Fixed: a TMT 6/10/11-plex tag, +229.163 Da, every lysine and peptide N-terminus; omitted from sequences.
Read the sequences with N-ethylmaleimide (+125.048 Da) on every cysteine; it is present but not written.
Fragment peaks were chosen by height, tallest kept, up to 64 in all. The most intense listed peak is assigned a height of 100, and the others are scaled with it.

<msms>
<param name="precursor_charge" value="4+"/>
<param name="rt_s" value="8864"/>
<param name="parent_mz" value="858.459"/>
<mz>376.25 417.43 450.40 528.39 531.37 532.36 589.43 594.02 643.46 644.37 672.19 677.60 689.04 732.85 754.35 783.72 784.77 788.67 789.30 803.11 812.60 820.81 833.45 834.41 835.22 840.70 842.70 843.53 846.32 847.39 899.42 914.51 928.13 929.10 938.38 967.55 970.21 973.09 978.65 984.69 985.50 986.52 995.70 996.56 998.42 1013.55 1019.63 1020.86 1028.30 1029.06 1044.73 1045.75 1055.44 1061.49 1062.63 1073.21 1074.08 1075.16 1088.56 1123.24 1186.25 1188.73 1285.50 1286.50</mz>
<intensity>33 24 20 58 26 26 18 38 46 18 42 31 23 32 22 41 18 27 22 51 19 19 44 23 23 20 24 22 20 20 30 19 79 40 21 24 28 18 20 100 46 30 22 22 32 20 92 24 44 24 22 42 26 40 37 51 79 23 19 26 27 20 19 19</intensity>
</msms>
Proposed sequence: VAEQLEVGMVGVNEGLISSVECPFGGVK (secure, 99%)
Modifications: only the fixed ones | Molecular formula: C146[13C]8H250N34[15N]2O47S2 | Matched intensity: 32% | Bonds covered: 14 of 27 | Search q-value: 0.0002 | Source protein: Succinate-semialdehyde dehydrogenase, mitochondrial (Aldh5a1, Q8BWF0) | Observed mass: 3429.807 Da
Peak identities:
y1 376.25
y4 589.43
y6 833.45
y6^2 417.43
y7 1061.49
y7^2 531.37
y10^2 689.04
y15^2 938.38
y16^2 995.70
y19^2 1123.24
y20^2 1188.73
b6 899.42
b7 998.42
b8 1055.44
b10 1285.50
b16^2 928.13
b17^2 984.69
b18^2 1028.30
y6 M+1 834.41

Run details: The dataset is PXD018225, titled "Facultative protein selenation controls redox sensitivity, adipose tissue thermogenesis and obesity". The sample material stems from Mus musculus. The proteins underwent trypsin digestion. Precursors were fragmented using CID; instrument: LTQ Orbitrap Velos. Expect fragment mass errors of up to 0.5 m/z.